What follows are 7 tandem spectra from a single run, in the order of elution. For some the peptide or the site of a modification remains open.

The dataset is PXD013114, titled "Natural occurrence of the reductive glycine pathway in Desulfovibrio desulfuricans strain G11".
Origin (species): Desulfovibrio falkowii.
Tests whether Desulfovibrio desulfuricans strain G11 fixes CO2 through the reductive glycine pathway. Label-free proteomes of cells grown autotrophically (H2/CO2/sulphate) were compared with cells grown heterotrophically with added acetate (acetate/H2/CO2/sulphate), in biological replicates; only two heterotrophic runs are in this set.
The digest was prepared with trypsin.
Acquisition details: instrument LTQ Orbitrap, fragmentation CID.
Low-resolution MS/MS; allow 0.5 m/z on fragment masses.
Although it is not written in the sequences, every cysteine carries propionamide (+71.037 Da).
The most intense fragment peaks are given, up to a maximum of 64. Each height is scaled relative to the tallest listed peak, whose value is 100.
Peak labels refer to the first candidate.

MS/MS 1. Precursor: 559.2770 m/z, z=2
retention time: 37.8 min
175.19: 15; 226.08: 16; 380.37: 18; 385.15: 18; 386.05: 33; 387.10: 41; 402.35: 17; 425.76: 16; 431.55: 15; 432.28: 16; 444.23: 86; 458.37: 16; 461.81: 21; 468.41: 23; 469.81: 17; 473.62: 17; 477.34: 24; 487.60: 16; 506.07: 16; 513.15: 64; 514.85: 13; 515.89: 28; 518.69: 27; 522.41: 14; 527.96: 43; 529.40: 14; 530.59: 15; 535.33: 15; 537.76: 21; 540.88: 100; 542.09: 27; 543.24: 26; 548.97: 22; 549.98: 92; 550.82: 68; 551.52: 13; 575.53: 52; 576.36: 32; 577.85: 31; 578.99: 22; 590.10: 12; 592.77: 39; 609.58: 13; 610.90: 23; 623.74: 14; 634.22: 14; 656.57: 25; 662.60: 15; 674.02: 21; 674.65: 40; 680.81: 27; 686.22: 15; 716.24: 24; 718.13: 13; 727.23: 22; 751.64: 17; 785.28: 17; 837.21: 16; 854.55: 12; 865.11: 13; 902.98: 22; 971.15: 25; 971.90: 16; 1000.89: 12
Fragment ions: 175.19: y1+; 444.23: b5+; 473.62: y9++; 549.98: precursor-H2O++; 575.53: y5+; 656.57: b7+ or y6-H2O+; 674.65: y6+; 854.55: b9-H2O+
Leading candidate: N(deam)GDGVVLESAR
Chance of being right: 0.95
Alternative assignments: none
Elemental formula: C45H76N14O19 | Calculated monoisotopic mass: 1116.5411 Da | Precursor error: -1.5 ppm | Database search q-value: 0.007 | Source protein: Formate dehydrogenase-N subunit alpha (fdnG, A0ABQ0EAL2) | Position in protein: 925-935

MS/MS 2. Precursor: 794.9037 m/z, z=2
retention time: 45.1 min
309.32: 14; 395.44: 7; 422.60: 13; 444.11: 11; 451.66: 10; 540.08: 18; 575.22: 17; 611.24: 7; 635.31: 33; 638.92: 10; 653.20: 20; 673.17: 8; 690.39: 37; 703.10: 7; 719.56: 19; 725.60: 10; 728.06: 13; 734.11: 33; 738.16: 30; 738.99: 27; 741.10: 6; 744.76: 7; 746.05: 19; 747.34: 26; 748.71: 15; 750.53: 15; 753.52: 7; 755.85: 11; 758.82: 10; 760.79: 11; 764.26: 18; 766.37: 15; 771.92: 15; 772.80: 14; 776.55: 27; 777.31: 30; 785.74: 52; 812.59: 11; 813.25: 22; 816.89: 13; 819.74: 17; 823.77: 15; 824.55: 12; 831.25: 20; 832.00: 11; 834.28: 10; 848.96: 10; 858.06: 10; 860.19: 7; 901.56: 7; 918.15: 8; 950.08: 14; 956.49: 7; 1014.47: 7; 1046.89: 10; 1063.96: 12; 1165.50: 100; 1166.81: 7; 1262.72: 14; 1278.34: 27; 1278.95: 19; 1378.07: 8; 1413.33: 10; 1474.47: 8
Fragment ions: 395.44: a4+; 575.22: y5+; 635.31: b6-H2O+; 653.20: b6+; 690.39: y6+; 738.16: y14++; 747.34: y7+; 785.74: precursor-H2O++; 834.28: y8+; 1165.50: y11+; 1278.34: y12+; 1474.47: y14+
Leading candidate: IPVLTETSGDGSQQR via the M+1 peak
Chance of being right: 0.99
Alternative assignments: none
Elemental formula: C65H110N20O26 | Calculated monoisotopic mass: 1586.7900 Da | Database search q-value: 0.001 | Source protein: Diaminopimelate epimerase (dapF, A0ABQ0E817) | Position in protein: 134-148

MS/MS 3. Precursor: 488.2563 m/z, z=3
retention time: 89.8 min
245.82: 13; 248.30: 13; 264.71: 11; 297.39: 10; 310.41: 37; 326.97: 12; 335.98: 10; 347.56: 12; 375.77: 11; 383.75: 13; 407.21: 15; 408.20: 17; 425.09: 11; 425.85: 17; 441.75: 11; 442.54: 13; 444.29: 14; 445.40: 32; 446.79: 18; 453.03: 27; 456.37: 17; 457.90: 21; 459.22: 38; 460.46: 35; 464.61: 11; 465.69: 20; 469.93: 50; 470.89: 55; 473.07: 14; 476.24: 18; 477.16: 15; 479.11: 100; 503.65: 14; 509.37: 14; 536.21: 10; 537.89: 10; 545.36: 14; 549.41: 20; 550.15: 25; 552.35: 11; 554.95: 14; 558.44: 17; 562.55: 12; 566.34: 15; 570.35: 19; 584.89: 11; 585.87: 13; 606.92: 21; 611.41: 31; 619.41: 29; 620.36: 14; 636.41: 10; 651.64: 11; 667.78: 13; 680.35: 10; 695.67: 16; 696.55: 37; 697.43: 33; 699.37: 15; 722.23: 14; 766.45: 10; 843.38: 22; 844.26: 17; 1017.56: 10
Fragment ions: 310.41: y6++; 383.75: y7++; 445.40: y4+; 465.69: b7++; 509.37: b8++; 549.41: b4+; 619.41: y6+; 620.36: y6+ isotope; 696.55: b5+; 766.45: y7+; 843.38: b6+; 1017.56: b8+
Leading candidate: NRYDFFSSVAKK via the M+1 peak
Chance of being right: 0.95
Alternative assignments: none
Elemental formula: C67H100N18O19 | Calculated monoisotopic mass: 1460.7412 Da | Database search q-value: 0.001 | Source protein: Rubrerythrin family protein (Defa_19030, A0ABQ0E9H8) | Position in protein: 25-36

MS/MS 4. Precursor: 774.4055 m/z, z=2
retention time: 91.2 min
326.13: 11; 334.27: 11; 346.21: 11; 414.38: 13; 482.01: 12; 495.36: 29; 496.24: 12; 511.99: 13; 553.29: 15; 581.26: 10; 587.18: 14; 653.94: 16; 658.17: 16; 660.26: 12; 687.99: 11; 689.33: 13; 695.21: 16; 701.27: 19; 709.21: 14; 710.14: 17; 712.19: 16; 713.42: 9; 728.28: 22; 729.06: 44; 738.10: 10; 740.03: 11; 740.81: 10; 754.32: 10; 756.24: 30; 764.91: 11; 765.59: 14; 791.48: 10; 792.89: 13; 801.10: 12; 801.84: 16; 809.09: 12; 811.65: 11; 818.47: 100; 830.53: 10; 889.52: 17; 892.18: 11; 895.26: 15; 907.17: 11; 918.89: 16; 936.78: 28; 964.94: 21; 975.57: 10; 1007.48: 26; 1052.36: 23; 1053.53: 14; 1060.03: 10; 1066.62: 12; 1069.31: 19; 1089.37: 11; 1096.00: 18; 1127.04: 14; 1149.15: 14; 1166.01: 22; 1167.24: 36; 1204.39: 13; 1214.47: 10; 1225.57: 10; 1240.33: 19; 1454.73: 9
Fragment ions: none
Leading candidate: unknown

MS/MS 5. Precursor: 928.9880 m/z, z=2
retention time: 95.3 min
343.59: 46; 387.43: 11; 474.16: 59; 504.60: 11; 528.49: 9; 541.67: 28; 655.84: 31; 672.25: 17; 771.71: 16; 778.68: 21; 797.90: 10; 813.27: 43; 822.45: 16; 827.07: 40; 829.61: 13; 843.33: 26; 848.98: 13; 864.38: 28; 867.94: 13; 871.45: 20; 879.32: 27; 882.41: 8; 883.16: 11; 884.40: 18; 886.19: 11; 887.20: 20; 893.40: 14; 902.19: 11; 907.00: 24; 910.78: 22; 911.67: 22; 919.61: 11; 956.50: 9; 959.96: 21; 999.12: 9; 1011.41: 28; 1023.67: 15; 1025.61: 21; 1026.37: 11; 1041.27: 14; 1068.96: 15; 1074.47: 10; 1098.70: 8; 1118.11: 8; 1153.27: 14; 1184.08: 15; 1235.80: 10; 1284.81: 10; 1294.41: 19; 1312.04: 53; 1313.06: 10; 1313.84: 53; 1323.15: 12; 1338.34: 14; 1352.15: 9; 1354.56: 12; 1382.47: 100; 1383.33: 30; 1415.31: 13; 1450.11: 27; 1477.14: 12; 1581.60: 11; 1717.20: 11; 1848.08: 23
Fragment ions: 474.16: y4+; 672.25: y6+; 827.07: b8+; 882.41: y8-H2O+; 919.61: precursor-H2O++; 1011.41: y9-H2O+; 1354.56: a13+; 1382.47: b13+; 1383.33: b13+ isotope
Leading candidate: TGQEQGLIEEVVVPTEK via the M+1 peak
Chance of being right: 0.30
Alternative assignments: none

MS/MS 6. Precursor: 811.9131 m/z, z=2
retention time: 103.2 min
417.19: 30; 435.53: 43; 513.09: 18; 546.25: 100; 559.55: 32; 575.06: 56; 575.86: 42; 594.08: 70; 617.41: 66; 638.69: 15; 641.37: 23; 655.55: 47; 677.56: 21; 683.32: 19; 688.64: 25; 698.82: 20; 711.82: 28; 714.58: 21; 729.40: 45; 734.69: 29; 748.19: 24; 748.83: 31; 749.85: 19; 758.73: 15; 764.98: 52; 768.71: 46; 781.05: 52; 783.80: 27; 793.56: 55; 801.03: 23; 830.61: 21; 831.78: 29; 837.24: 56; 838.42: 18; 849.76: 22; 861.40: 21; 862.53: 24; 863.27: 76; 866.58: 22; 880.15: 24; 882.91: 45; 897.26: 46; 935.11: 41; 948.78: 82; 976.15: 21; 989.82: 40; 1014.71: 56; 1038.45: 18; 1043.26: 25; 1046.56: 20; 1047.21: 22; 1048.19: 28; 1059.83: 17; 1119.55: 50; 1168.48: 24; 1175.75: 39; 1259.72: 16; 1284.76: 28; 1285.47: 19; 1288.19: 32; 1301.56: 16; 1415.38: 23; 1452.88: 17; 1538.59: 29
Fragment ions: 575.06: y5+; 748.19: b7+; 1046.56: y10+; 1175.75: y11+
Leading candidate: YGIIEGDEVAPGVFR via the M+1 peak
Chance of being right: 0.65
Alternative assignments: none

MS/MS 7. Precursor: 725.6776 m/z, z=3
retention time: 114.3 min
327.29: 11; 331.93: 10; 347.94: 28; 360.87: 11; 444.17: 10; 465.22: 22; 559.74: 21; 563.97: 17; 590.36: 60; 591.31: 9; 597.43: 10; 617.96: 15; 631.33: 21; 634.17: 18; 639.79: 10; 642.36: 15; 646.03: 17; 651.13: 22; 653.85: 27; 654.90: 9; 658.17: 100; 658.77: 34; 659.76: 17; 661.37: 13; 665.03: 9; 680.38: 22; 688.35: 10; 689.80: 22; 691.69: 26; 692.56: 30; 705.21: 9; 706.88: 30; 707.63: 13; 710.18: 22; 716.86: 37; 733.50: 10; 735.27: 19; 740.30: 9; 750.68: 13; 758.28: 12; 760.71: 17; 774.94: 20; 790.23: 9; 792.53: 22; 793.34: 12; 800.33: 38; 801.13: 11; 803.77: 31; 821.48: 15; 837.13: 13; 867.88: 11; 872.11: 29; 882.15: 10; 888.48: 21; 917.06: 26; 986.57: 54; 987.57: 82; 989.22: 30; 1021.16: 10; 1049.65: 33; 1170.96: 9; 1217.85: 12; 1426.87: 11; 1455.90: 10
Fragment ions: 444.17: b4-H2O+; 563.97: b9++; 590.36: y5+; 591.31: y5+ isotope; 658.77: y16+++; 692.56: b11++; 733.50: b12-H2O++; 790.23: y7+; 800.33: y13++; 821.48: b14++
Leading candidate: SNPYIFFKEEEVTGGWDR via the M+1 peak
Chance of being right: 0.75
Alternative assignments: none